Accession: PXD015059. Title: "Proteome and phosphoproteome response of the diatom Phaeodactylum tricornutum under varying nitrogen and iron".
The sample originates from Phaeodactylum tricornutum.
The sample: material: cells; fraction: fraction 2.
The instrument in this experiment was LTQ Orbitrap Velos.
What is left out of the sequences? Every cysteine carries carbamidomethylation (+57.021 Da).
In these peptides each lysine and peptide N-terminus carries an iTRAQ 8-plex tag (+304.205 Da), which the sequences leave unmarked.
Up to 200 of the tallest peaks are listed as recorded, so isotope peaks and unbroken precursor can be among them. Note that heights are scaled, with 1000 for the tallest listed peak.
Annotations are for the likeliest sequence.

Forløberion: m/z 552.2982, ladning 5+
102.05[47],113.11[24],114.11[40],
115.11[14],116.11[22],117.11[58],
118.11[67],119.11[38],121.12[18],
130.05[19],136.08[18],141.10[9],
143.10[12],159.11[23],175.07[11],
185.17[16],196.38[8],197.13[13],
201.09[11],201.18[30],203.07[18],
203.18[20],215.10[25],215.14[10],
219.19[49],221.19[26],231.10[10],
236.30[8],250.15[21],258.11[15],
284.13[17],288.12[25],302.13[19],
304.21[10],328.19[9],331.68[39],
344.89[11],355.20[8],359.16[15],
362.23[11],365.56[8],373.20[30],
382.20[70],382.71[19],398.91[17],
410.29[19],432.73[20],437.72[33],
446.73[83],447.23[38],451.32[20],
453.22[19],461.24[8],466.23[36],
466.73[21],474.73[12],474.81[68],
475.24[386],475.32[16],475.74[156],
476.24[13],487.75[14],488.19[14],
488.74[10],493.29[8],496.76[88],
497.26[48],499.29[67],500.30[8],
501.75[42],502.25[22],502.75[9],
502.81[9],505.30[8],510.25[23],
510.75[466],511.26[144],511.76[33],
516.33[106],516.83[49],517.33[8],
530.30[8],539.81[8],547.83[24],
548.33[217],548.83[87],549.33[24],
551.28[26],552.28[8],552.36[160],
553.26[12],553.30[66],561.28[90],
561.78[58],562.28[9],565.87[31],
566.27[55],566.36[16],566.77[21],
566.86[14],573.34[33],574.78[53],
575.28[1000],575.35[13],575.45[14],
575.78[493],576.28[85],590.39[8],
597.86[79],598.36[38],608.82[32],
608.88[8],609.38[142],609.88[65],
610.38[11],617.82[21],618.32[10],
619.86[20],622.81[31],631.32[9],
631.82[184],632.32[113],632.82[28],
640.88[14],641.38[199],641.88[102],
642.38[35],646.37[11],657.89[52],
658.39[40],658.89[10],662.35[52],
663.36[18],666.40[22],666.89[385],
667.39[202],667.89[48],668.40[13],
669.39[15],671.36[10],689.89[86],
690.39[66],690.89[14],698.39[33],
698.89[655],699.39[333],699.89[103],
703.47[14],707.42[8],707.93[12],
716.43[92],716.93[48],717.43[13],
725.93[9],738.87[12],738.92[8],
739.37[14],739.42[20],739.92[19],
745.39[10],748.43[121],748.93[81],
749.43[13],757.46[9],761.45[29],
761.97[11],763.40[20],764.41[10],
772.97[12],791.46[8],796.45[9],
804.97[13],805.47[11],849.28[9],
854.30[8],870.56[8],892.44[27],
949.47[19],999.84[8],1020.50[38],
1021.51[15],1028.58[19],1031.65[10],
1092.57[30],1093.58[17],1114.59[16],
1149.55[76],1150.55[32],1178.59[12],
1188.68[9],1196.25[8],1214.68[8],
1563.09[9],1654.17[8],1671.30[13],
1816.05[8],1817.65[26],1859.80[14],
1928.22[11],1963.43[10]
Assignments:
y1	451.32
y2^2	304.21
y4^2	410.29
y5^2	474.81
y6^2	548.33
y7^2	597.86
y7^3	398.91
y8^2	641.38
y9^2	698.89
y10^2	748.43
y11^2	804.97
b2	499.29
b2^2	250.15
b3	662.35
b3^2	331.68
b4	763.40
b4^2	382.20
b5	892.44
b5^2	446.73
b6	949.47
b6^2	475.24
b7	1020.50
b7^2	510.75
b8	1149.55
b8^2	575.28
b9^2	631.82
b11^2	738.87
y2-NH3	590.39
y3-NH3	703.47
y6-CH4SO	1031.65
y6-CH4SO^2	516.33
y6-NH3^2	539.81
y7-CH4SO^2	565.87
y8-CH4SO^2	609.38
y9-CH4SO^2	666.89
y9-H2O^2	689.89
y10-CH4SO^2	716.43
y10-H2O^2	739.42
y11-CH4SO^2	772.97
y11-NH3^2	796.45
b4-H2O	745.39
b4-H2O^2	373.20
b5-H2O^2	437.72
b6-H2O^2	466.23
b7-H2O^2	501.75
b8-H2O^2	566.27
b9-H2O^2	622.81
DS-CO internal	175.07
AE internal	201.09
DS internal	203.07
VD internal	215.10
TE internal	231.10
EGA internal	258.11
VDS-H2O internal	284.13
TEG internal	288.12
VDS internal	302.13
LVD internal	328.19
TEGA internal	359.16
E immonium	102.05
Y immonium	136.08
reporter ion	113.11
reporter ion	114.11
reporter ion	115.11
reporter ion	116.11
reporter ion	117.11
reporter ion	118.11
reporter ion	119.11
reporter ion	121.12
b4^2 M+1	382.71
b5^2 M+1	447.23
b6-H2O^2 M+1	466.73
y5^2 M+1	475.32
b6^2 M+1	475.74
b6^2 M+2	476.24
b2 M+1	500.30
b7-H2O^2 M+1	502.25
b7-H2O^2 M+2	502.75
b7^2 M+1	511.26
b7^2 M+2	511.76
y6-CH4SO^2 M+1	516.83
y6-CH4SO^2 M+2	517.33
y6^2 M+1	548.83
y6^2 M+2	549.33
y7-CH4SO^2 M+1	566.36
b8-H2O^2 M+1	566.77
y7-CH4SO^2 M+2	566.86
b8^2 M+1	575.78
b8^2 M+2	576.28
y7^2 M+1	598.36
y8-CH4SO^2 M+1	609.88
y8-CH4SO^2 M+2	610.38
b9^2 M+1	632.32
b9^2 M+2	632.82
y8^2 M+1	641.88
y8^2 M+2	642.38
b3 M+1	663.36
y9-CH4SO^2 M+1	667.39
y9-CH4SO^2 M+2	667.89
y9-CH4SO^2 M+3	668.40
y9-H2O^2 M+1	690.39
y9-H2O^2 M+2	690.89
y9^2 M+1	699.39
y9^2 M+2	699.89
y10-CH4SO^2 M+1	716.93
y10-CH4SO^2 M+2	717.43
b11^2 M+1	739.37
y10-H2O^2 M+1	739.92
y10^2 M+1	748.93
y10^2 M+2	749.43
b4 M+1	764.41
y11^2 M+1	805.47
b7 M+1	1021.51
b8 M+1	1150.55
Top hit: GHYTEGAELVDSVM[Oxidation]EVIRK (99%)
Calculated monoisotopic mass: 2756.4628 Da
Bond coverage: 16 of 18
Order taken from the database: G1-H2, V16-I17